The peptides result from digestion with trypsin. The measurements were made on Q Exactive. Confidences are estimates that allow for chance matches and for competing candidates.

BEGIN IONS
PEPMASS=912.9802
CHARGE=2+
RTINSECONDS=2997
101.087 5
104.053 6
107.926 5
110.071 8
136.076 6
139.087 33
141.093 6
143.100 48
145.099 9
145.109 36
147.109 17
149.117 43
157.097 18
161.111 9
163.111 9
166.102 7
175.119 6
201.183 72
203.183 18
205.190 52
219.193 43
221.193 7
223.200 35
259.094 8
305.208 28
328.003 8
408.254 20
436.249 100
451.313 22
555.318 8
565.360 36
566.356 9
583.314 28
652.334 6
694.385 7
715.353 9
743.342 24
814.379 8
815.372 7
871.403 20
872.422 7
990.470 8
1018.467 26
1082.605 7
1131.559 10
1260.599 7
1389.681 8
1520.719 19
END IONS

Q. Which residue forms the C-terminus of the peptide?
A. K, that is, lysine.

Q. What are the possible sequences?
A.
* [iTRAQ8plex]-MFC[Carbamidomethyl]AGFLEGGK[iTRAQ8plex] [99%]

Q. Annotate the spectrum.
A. 104.053 -> imm M, 305.208 -> whole tag, 408.254 -> a1, 436.249 -> b1, 451.313 -> y1, 555.318 -> a2, 565.360 -> y3, 583.314 -> b2, 694.385 -> y4, 715.353 -> a3, 743.342 -> b3, 814.379 -> b4, 871.403 -> b5, 990.470 -> a6, 1018.467 -> b6, 1082.605 -> y8, 1131.559 -> b7, 1260.599 -> b8, 1389.681 -> y10

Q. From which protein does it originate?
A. trypsin (A0A219KP13), residues 176 to 186.

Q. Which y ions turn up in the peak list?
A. y1, y3, y4, y8 and y10.

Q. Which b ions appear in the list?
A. b1, b2, b3, b4, b5, b6, b7 and b8.

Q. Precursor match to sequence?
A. The m/z calculates to 912.9835, so the error is -3.6 ppm.